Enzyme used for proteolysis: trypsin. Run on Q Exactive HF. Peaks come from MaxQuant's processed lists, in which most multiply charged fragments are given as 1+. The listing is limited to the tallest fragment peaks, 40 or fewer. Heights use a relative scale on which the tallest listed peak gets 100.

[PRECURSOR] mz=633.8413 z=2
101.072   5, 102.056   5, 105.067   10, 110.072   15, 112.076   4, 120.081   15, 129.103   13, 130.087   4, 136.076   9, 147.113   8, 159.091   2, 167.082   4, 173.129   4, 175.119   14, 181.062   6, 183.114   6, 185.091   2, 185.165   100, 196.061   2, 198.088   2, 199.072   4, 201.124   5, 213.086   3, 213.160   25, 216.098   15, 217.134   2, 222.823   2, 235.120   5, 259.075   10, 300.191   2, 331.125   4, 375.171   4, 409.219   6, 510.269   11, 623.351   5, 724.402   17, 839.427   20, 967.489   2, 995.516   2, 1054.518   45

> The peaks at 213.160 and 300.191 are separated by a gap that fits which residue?
The spacing of 87.031 matches serine (S), whose residue mass is 87.032.

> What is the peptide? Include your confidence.
VISQDTLTSFR
P(correct): 90%
Lower-ranked matches: none in contention

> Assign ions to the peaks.
101.072 is imm Q, 120.081 is imm F, 173.129 is int. IS-CO, 175.119 is y1+, 183.114 is int. IS-H2O, 185.165 is a2+, 198.088 is int. SQ-H2O, 201.124 is int. IS, 213.160 is b2+, 216.098 is int. SQ, 300.191 is b3+, 331.125 is int. SQD, 409.219 is y3+, 510.269 is y4+, 623.351 is y5+, 724.402 is y6+, 839.427 is y7+, 967.489 is y8+, 1054.518 is y9+

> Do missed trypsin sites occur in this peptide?
Zero.

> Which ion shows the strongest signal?
The ion a2+ gives the peak at m/z 185.165; it corresponds to the first 2 residues (VI), charge 1+, minus CO.